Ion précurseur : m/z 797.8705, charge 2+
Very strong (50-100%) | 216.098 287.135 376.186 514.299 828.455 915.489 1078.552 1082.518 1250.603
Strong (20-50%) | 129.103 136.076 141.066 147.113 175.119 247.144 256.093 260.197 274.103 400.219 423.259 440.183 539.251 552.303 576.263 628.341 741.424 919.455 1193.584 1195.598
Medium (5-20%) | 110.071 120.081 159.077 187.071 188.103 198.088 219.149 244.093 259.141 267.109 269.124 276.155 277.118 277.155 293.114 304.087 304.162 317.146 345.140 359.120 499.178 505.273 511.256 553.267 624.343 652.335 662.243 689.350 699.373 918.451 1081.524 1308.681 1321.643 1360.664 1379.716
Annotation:
  175.119 y1 +R
  304.162 y2 +Q(+0.98)
  514.299 y4 +PI
  628.341 y5 +N
  741.424 y6 +L
  828.455 y7 +S
  915.489 y8 +S
  1078.552 y9 +Y
  1193.584 y10 +D
  1250.603 y11 +G
  1321.643 y12 +A
  159.077 b2 +GT
  274.103 b3 +D
  345.140 b4 +A
  287.135 y2-NH3
  400.219 y3-NH3
  141.066 b2-H2O
  256.093 b3-H2O
  499.178 b6-H2O
  662.243 b7-H2O
  317.146 a4
  187.071 internal-DA
  244.093 internal-DAG
  359.120 internal-DAGD
  136.076 imm(Y)
Leading candidate: GTDAGDYSSLNPIQ(+0.98)R
Confidence: firm, 99%
Chemical formula: C66H103N19O27 | Calculated mass: 1593.7271 Da | Mass error: -0.4 ppm | Explained intensity: 50% | Bonds covered: 12 of 14 | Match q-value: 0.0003

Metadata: Species: Maribacter sp. MAR_2009_72. Recorded for this sample: strain: MAR_2009_72 (DSM 29384); material: cells; medium: HaHa_100V with 0.3 g/L casamino acids; treatment: galactose; dose: 2 g/L; time: harvest at OD600 0.25. The protein sample was treated with trypsin for digestion. Instrument and fragmentation method: Q Exactive HF, HCD.